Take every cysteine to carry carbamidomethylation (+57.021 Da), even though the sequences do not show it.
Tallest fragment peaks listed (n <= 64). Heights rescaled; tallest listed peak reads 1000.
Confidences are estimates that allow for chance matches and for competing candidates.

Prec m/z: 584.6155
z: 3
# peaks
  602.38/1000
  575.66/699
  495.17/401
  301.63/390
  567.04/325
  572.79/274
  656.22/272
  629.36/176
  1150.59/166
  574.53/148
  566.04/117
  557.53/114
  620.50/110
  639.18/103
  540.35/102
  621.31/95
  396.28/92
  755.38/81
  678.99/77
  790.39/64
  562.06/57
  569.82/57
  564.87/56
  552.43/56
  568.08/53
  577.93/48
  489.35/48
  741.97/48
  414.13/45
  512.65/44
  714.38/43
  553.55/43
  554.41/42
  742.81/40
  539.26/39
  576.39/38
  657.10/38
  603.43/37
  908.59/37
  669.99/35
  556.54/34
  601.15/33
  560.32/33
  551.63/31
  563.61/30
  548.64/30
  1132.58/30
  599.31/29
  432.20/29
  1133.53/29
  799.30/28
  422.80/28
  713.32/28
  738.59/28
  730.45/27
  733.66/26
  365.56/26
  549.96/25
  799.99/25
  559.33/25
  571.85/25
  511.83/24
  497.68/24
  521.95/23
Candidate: GPP(ox)GAVGSP(ox)GVNGAP(ox)GEAGR [favoured, 75%]; alternatively GP(ox)PGAVGSP(ox)GVNGAP(ox)GEAGR [outside chance, 25%]
The doubt is over which residue is modified.
Fragment annotation (top candidate): y6(2+) at 301.63; b5 at 396.28; y4 at 432.20; y5 at 489.35; b6 at 495.17; b12(2+) at 511.83; b13(2+) at 540.35; b7 at 552.43; y12(2+) at 557.53; b14-H2O(2+) at 567.04; b14(2+) at 575.66; y6 at 602.38; y6 M+1 at 603.43; y14-H2O(2+) at 620.50; y14(2+) at 629.36; b8 at 639.18; y7-NH3 at 656.22; y7-NH3 M+1 at 657.10; y15(2+) at 678.99; y16(2+) at 714.38; y8 at 730.45; b11 at 908.59; b14 at 1150.59

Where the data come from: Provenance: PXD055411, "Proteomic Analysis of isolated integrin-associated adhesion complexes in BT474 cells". Material from Homo sapiens was analysed. The sample: strain: BT474; material: isolated integrin-associated adhesion complexes. The mass spectrometer was LTQ FT. MS2 resolution: low (0.5 m/z tolerance).